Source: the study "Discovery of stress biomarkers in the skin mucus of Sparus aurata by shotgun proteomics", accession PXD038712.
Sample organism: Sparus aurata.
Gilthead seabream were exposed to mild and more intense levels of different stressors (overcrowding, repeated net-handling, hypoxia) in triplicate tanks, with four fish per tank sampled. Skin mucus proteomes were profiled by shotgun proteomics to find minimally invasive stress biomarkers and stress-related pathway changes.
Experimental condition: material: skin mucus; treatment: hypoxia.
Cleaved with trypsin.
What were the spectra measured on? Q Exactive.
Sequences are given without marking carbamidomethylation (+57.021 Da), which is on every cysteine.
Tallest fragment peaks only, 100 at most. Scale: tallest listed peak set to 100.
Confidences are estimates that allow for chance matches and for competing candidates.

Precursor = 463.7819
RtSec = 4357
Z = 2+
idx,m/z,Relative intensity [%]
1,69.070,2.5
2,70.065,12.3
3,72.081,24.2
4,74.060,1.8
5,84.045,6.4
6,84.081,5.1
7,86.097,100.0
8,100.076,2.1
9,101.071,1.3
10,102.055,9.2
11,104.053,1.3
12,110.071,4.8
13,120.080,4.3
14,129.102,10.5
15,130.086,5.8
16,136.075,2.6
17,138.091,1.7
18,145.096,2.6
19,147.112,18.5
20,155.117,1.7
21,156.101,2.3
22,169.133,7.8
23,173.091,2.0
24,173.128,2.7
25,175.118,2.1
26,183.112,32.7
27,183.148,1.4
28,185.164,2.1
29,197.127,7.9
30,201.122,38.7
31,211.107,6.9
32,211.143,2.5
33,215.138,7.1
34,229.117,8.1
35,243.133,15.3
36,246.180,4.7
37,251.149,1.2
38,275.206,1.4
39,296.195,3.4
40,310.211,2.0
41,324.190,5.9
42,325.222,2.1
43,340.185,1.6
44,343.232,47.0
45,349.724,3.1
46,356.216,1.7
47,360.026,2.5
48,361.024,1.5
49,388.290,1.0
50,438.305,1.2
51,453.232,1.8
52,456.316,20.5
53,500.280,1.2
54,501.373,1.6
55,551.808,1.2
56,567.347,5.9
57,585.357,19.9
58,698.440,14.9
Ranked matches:
1. EVIELPVK, very high
Modified residues: none; Molecular formula: C43H75N9O13; Theoretical neutral mass: 925.5484 Da; Backbone bonds with an ion: 6 of 7; From protein: 26S proteasome regulatory subunit 8 (PSMC5, A0A671UJ01); Residues: 163-170; Observed mass: 925.549 Da; Order not shown by the fragments: E1-V2
Ions assigned: 86.097 L/I immonium | 343.232 y3 | 201.122 a2 | 72.081 V immonium | 456.316 y4 | 585.357 y5 | 147.112 y1 | 243.133 internal-IE | 698.440 y6 | 70.065 P immonium | 129.102 y1-H2O | 102.055 a1 | 229.117 b2 | 197.127 internal-PV | 169.133 internal-PV-CO | 215.138 internal-IE-CO | 211.107 b2-H2O | 84.045 E-H2O immonium | 567.347 y5-H2O | 324.190 b3-H2O | 130.086 y1-NH3 | 84.081 K-NH3 immonium | 246.180 y2 | 349.724 y6^2 | 211.143 internal-LP | 325.222 y3-H2O | 310.211 internal-LPV | 453.232 b4-H2O | 356.216 internal-IEL | 340.185 internal-ELP | 183.148 internal-LP-CO | 438.305 y4-H2O